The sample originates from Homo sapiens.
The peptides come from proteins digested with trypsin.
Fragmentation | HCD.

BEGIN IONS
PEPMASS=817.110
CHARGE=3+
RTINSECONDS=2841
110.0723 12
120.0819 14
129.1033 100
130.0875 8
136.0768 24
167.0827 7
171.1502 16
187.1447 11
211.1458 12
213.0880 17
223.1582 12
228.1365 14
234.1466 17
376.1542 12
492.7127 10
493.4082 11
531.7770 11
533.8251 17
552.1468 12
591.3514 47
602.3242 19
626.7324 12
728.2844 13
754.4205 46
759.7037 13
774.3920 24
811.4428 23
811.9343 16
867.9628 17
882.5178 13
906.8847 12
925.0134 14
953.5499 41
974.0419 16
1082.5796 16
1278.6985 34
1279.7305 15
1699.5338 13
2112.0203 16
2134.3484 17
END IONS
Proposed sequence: GTKSEVLNIDNPDLAKYPLFSK
Reliability: 90%
Competing matches: n/a
PTMs: none
Calculated mass: 2448.2900 Da
Cleavages seen: 10 of 21
Source protein: tRNA wybutosine-synthesizing protein 5 (TYW5, A2RUC4)
Protein's organism: Homo sapiens
Measured neutral mass: 2448.308 Da
Marked peaks: y2 (234.1466), y5 (591.3514), y6 (754.4205), y7 (882.5178), y8 (953.5499), y9^2+ (533.8251), y11 (1278.6985), y15^2+ (867.9628), y17^2+ (974.0419), b6 (602.3242), y1-H2O (129.1033), y1-NH3 (130.0875), parent-NH3^3+ (811.4428), int PL (211.1458), int PD (213.0880), int LN (228.1365), immonium F (120.0819), immonium Y (136.0768)